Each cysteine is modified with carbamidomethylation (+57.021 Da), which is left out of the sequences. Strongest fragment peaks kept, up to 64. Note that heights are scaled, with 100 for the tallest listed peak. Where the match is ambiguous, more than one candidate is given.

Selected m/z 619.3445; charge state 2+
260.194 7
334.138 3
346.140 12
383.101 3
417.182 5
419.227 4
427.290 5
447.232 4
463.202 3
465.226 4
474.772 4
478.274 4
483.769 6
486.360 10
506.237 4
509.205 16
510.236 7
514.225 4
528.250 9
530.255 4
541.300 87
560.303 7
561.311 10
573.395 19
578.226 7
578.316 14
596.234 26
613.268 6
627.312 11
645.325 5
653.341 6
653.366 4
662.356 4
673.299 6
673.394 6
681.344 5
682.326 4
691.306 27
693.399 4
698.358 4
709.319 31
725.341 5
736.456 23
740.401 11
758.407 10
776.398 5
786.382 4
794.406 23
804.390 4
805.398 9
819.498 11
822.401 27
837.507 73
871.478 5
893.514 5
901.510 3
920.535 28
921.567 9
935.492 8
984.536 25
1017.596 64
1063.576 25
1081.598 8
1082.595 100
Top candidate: GVPM(+15.99)TYSLLLK
Confidence: very strong
Next best: none in contention
PTMs: oxidation on M4
Molecular formula: C57H96N12O16S
Mass error: -3.5 ppm
Intensity explained: 53%
Backbone bonds with an ion: 7 of 10
Residues whose order the peaks leave open: G1-V2, L10-K11
Ion assignments:
541.30 → y9^2+
837.51 → y7
1017.60 → y9-CH4SO
709.32 → internal-PM(+15.99)TYSL
920.54 → y8-CH4SO
596.23 → internal-PM(+15.99)TYS
984.54 → y8
1063.58 → y9-H2O
736.46 → y6
573.40 → y5
509.21 → internal-PM(+15.99)TY
346.14 → internal-PM(+15.99)T
819.50 → y7-H2O
486.36 → y4
1081.60 → y9
260.19 → y2
483.77 → y8-H2O^2+
427.29 → internal-SLLL

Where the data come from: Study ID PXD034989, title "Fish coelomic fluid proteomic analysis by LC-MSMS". Proteins were proteolysed with trypsin. Tandem mass spectra were obtained on timsTOF Pro.